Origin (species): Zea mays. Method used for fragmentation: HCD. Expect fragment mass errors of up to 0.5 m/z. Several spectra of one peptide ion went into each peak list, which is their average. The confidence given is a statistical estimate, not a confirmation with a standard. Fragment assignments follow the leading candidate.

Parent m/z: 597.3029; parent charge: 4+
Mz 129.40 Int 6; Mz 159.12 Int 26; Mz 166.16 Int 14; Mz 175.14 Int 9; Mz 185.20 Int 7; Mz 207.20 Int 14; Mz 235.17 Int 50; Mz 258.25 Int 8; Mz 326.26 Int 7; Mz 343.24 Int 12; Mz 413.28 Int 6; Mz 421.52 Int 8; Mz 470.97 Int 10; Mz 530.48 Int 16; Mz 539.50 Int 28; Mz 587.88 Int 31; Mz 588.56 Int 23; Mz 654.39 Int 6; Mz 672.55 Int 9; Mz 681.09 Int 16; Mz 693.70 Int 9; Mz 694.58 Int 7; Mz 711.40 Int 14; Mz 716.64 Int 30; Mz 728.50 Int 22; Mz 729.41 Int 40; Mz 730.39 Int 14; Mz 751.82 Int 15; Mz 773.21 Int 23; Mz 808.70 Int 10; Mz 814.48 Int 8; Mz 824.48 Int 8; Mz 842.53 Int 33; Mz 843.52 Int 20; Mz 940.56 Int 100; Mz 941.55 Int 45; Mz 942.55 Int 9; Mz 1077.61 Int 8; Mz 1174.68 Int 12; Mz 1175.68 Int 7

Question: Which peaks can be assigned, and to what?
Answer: 343.24 y3+, 728.50 y8+, 843.52 y9+, 940.56 y10+, 470.97 y10++, 1077.61 y11+, 539.50 y11++, 1174.68 y12+, 587.88 y12++, 681.09 y13++, 716.64 y14++, 773.21 y15++, 413.28 b4+, 207.20 b4++, 729.41 b8+, 842.53 b9+, 326.26 y3-NH3+, 711.40 b8-H2O+, 824.48 b9-H2O+, 814.48 a9+, 175.14 b2+ or y1+, 159.12 immonium W, 730.39 b8+ isotope, 941.55 y10+ isotope, 1175.68 y12+ isotope

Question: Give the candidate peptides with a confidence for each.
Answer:
- SSHTSTAGLLAWPHPDGAGSLPAR [very strong]

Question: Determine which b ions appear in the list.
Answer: b4, b8 and b9.

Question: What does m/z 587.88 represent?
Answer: m/z 587.88 is y12++: the last 12 residues (PHPDGAGSLPAR), charge 2+.

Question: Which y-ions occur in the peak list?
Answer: y3, y8, y9, y10, y11, y12, y13, y14 and y15.